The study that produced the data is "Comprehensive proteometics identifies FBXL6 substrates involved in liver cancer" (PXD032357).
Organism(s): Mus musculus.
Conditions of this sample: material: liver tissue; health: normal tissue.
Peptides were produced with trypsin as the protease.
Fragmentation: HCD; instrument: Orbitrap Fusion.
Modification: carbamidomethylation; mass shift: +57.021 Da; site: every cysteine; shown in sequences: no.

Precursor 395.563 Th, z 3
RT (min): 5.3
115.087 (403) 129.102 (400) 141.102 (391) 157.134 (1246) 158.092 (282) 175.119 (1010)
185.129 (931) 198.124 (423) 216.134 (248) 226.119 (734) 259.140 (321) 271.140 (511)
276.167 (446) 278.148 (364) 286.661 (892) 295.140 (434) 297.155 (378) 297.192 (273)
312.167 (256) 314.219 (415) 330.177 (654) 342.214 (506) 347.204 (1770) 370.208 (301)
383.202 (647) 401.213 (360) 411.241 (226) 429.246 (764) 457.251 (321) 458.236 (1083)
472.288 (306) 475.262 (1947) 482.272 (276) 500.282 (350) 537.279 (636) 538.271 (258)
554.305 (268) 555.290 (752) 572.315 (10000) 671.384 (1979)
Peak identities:
175.119,y1+
276.167,y2+
347.204,y3+
475.262,y4+
572.315,y5+
286.661,y5++
671.384,y6+
185.129,b2+
158.092,y1-NH3+
259.140,y2-NH3+
330.177,y3-NH3+
457.251,y4-H2O+
458.236,y4-NH3+
554.305,y5-H2O+
555.290,y5-NH3+
278.148,y5-NH3++
157.134,a2+
198.124,int(PQ-CO)
226.119,int(PQ)
297.155,int(PQA)
314.219,int(K[GG]V-CO)
342.214,int(K[GG]V)
383.202,int(ASK[GG]-H2O)
401.213,int(ASK[GG])
429.246,int(SK[GG]V)
500.282,int(ASK[GG]V)
Ranked matches:
* IASK[GG]VPQATR: secure, 99%
Backbone bonds with an ion: 7 of 9
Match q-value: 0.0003
Protein match: Apol9a protein (Apol9a, Q8VDU3)
Organism: Mus musculus
Residues the ladder does not order: I1-A2, S3-K4